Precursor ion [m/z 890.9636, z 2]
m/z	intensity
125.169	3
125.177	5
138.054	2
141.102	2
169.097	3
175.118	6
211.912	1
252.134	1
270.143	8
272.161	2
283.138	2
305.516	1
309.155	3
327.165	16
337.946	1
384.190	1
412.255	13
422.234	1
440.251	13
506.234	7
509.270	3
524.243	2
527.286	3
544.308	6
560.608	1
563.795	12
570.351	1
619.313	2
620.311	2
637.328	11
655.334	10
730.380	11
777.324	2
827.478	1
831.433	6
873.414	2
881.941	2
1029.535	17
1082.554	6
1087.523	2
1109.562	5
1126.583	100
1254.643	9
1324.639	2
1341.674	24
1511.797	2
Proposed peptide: PATGISQPPTTPTGQATR
Reliability: near certain, 99%
Modifications: none | Theoretical neutral mass: 1779.9115 Da | Mass error: +0.6 ppm | Bonds covered: 10 of 17 | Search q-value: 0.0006 | Observed mass: 1779.913 Da | Residues whose order the peaks leave open: P1-A2, P9-T10, P12-T17
Peak annotations: 175.118 (y1), 730.380 (y7), 831.433 (y8), 1029.535 (y10), 1126.583 (y11), 563.795 (y11++), 1254.643 (y12), 1341.674 (y13), 1511.797 (y15), 169.097 (b2), 270.143 (b3), 327.165 (b4), 440.251 (b5), 527.286 (b6), 655.334 (b7), 1109.562 (y11-NH3), 619.313 (y12-NH3++), 1324.639 (y13-NH3), 252.134 (b3-H2O), 309.155 (b4-H2O), 422.234 (b5-H2O), 509.270 (b6-H2O), 637.328 (b7-H2O), 141.102 (a2), 412.255 (a5), 272.161 (int(TGI)), 384.190 (int(PTGQ))

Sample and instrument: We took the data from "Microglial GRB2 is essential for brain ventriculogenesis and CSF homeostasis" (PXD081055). Taxon: Mus musculus. Sample details: material: whole brain; genotype: microglia-specific Grb2 knockout (Cx3cr1-Cre Grb2 fl/fl); health: hydrocephalus. Digested with trypsin. The instrument in this experiment was Q Exactive Plus; ions were fragmented by HCD.